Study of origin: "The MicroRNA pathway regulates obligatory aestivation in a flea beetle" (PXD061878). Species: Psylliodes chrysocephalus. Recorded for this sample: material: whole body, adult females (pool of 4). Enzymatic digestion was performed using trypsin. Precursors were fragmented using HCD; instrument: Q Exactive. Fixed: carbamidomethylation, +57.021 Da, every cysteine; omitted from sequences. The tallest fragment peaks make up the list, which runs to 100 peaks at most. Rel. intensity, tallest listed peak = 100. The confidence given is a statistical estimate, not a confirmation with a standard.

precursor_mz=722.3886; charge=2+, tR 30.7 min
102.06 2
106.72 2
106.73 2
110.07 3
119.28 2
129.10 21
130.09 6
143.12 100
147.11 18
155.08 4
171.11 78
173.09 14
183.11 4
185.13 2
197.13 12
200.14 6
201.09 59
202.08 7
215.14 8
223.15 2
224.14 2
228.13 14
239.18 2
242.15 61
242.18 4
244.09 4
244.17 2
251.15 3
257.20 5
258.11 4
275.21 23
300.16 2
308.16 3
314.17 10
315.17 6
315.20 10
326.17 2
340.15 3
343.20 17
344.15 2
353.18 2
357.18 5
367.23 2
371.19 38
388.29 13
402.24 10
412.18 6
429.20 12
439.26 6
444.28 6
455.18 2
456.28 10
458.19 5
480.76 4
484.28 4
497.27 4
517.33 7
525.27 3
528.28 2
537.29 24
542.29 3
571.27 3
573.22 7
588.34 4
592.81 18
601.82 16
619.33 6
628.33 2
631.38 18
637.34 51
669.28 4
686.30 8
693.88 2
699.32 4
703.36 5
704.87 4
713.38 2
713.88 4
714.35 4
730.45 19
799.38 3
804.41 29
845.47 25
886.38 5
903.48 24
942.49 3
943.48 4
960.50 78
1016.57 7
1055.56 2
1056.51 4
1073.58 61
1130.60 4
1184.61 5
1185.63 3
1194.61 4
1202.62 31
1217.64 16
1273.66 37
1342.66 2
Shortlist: {"GIAELDDVNEIKK": "confident"}
Modified residues: none
Monoisotopic mass: 1442.7617 Da
Bonds covered: 12 of 12
Protein match: Alpha-1,4 glucan phosphorylase (PSYICH_LOCUS817, A0A9P0CIF6)
Location: 18-30
Protein's organism: Psylliodes chrysocephalus
Neutral mass: 1442.763 Da
Order not fixed by the main ion series: none
Assignments: 143.12 = a2+ | 171.11 = b2+ | 960.50 = y8+ | 242.15 = b3+ | 1073.58 = y9+ | 201.09 = internal AE | 637.34 = y11++ | 371.19 = b4+ | 1273.66 = y11+ | 1202.62 = y10+ | 845.47 = y7+ | 537.29 = y9++ | 275.21 = y2+ | 129.10 = y1-H2O+ | 730.45 = y6+ | 147.11 = y1+ | 631.38 = y5+ | 592.81 = y10-H2O++ | 343.20 = a4+ | 601.82 = y10++ | 173.09 = internal AE-CO | 388.29 = y3+ | 314.17 = internal IAE | 456.28 = a5+ | 517.33 = y4+ | 130.09 = y1-NH3+ | 1184.61 = y10-H2O+ | 458.19 = internal DVNE | 357.18 = internal NEI | 257.20 = y2-H2O+ | 484.28 = b5+ | 242.18 = internal IK | 480.76 = y8++ | 244.09 = internal NE | 713.88 = precursor-NH3++ | 943.48 = y8-NH3+ | 942.49 = y8-H2O+ | 102.06 = imm E | 713.38 = precursor-H2O++ | 628.33 = y11-H2O++ | 185.13 = internal IA | 353.18 = b4-H2O+ | 224.14 = b3-H2O+ | 693.88 = y12++ | 1055.56 = y9-H2O+
Looks chimeric with: INSNLVTDSVSPAK/2 at m/z 722.89, with 228.13 = b2+ | 315.17 = b3+ | 315.20 = y3+ | 402.24 = y4+ | 542.29 = b5+ | 588.34 = y6+ | 703.36 = y7+ | 804.41 = y8+ | 903.48 = y9+ | 1016.57 = y10+ | 1130.60 = y11+ | 1217.64 = y12+